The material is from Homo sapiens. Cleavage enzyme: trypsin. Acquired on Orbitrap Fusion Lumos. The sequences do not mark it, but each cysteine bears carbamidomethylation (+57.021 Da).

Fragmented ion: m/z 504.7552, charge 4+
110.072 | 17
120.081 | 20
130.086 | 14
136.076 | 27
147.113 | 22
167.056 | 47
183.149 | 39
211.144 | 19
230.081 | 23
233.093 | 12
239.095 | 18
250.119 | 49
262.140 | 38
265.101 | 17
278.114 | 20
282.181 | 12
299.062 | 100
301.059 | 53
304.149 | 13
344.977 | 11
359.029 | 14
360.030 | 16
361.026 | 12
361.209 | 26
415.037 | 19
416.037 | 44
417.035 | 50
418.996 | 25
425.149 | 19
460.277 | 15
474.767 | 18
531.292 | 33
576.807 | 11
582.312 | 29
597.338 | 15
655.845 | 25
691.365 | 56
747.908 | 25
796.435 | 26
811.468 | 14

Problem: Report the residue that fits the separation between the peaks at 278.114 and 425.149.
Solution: The peaks are 147.035 apart, matching methionine (M) with oxidation with residue mass 147.035.

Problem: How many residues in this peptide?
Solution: It contains 17 residues.

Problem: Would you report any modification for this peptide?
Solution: Yes, record oxidation on M3.

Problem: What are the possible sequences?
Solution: NYM[+15.9949]PLAFSQHTIHVVDK, probability 0.99

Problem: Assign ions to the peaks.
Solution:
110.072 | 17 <Imm-H>
120.081 | 20 <Imm-F>
130.086 | 14 <y1-NH3>
136.076 | 27 <Imm-Y>
147.113 | 22 <y1>
167.056 | 47 <unknown>
183.149 | 39 <internal PL-CO>
211.144 | 19 <internal PL>
230.081 | 23 <unknown>
233.093 | 12 <unknown>
239.095 | 18 <unknown>
250.119 | 49 <a2>
262.140 | 38 <y2>
265.101 | 17 <unknown>
278.114 | 20 <b2>
282.181 | 12 <internal PLA>
299.062 | 100 <unknown>
301.059 | 53 <unknown>
304.149 | 13 <unknown>
344.977 | 11 <unknown>
359.029 | 14 <unknown>
360.030 | 16 <unknown>
361.026 | 12 <unknown>
361.209 | 26 <y3>
415.037 | 19 <unknown>
416.037 | 44 <unknown>
417.035 | 50 <unknown>
418.996 | 25 <unknown>
425.149 | 19 <b3>
460.277 | 15 <y4>
474.767 | 18 <y8++>
531.292 | 33 <y14+++>
576.807 | 11 <unknown>
582.312 | 29 <y10++>
597.338 | 15 <y5>
655.845 | 25 <y11++>
691.365 | 56 <y12++>
747.908 | 25 <y13++>
796.435 | 26 <y14++>
811.468 | 14 <y7>

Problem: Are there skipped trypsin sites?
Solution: No site was missed.

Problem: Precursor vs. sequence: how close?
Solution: That is an error of -0.9 ppm, since the calculated m/z is 504.7556.

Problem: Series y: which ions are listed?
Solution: y1, y2, y3, y4, y5, y7, y8, y10, y11, y12, y13 and y14.